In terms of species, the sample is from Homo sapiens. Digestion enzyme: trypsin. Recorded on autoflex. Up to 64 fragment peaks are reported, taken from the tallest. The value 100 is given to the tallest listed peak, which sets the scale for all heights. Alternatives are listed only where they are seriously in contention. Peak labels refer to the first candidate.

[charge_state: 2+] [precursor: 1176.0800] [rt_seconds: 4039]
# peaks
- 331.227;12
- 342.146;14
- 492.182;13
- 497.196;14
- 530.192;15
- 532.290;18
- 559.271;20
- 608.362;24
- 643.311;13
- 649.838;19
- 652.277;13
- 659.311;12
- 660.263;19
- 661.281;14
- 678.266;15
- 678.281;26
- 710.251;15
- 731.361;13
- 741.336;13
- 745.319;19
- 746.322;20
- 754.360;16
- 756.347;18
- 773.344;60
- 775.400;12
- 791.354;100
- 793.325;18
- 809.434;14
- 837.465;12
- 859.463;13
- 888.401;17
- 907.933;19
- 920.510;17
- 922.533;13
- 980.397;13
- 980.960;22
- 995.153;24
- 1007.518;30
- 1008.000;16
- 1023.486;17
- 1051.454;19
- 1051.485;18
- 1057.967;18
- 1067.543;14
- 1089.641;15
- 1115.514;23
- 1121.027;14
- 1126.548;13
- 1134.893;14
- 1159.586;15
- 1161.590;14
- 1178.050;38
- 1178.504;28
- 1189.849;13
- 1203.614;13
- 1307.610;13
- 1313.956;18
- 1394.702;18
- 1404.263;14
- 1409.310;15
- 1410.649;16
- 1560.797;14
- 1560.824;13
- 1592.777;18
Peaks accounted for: 791.354 b7; 773.344 b7-H2O; 1007.518 y18++; 660.263 b6-H2O; 1051.485 b9; 888.401 b8; 920.510 y8; 678.266 b6; 1560.797 y14; 1203.614 y11
Suggested sequence: YSSPQDLPYPDPAIAQFSVQK
Confidence in the match: 70%
Alternative assignments: another sequence or form (confidence 30%)
Precursor neutral mass: 2350.145 Da